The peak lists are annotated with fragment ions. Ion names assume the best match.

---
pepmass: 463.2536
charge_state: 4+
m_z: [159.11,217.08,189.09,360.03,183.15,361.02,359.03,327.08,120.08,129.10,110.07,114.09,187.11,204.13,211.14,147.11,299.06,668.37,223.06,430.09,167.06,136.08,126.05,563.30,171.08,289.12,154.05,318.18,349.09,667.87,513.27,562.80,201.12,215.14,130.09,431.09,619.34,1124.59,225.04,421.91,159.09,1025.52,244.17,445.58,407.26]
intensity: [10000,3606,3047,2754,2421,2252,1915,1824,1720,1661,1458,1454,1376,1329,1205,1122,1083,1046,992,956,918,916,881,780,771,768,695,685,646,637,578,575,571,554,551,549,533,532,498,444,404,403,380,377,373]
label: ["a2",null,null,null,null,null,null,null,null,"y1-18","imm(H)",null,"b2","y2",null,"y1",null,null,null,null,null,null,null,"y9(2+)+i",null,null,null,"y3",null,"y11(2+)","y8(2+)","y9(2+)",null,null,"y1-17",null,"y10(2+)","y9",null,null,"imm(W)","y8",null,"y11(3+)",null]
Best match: SVSELPIVHRDWLNGK
How sure: 99%
Calculated mass: 1848.9846 Da; Mass error: +0.4 ppm; Share of listed intensity explained: 39%; Precursor neutral mass: 1848.985 Da; Order not fixed by the main ion series: S1-V2, S3-L5, H9-L13

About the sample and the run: The analysed material came from Rattus norvegicus. Conditions of this sample: method: nanoLC-MS/MS, data-dependent acquisition, label-free. The enzyme used for digestion was trypsin.